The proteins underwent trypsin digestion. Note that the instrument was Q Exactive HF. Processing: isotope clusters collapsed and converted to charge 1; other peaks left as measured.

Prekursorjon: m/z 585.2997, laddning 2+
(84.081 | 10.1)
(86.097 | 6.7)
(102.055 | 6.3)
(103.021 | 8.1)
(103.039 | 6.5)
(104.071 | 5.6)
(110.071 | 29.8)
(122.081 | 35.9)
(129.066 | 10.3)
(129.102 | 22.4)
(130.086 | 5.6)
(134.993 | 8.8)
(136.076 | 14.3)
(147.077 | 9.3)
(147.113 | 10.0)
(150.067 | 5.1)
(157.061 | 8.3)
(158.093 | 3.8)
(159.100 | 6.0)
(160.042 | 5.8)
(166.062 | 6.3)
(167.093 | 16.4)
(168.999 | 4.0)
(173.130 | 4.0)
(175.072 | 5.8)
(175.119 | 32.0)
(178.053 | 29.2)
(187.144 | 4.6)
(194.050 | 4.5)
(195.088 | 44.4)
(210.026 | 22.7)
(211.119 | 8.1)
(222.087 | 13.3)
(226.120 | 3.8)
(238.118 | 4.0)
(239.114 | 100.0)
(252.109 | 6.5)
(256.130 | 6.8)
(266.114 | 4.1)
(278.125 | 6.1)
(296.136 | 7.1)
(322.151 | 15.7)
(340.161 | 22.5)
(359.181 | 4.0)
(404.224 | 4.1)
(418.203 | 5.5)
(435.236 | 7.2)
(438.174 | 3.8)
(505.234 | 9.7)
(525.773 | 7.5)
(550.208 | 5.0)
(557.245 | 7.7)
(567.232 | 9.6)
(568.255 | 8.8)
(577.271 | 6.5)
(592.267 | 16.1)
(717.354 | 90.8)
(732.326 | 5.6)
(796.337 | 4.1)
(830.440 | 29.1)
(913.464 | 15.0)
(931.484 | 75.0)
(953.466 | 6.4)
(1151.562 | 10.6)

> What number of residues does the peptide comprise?
Peptide length = 10 residues.

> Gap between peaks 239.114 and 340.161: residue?
Subtraction gives 101.047, which matches the residue mass of threonine (T) (101.048).

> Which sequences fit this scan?
THTLPSEQTR
Probability: 0.99

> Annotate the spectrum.
L/I immonium: 86.097
E immonium: 102.055
H immonium: 110.071
y1-NH3: 158.093
y1: 175.119
a2: 211.119
b2: 239.114
b3-H2O: 322.151
b3: 340.161
y6++: 359.181
y3: 404.224
b4-H2O: 435.236
y9-H2O++: 525.773
y6: 717.354
y7: 830.440
y8-H2O: 913.464
y8: 931.484

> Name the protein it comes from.
Repressible alkaline phosphatase (PHO8, P11491, Saccharomyces cerevisiae), residues 3 to 12.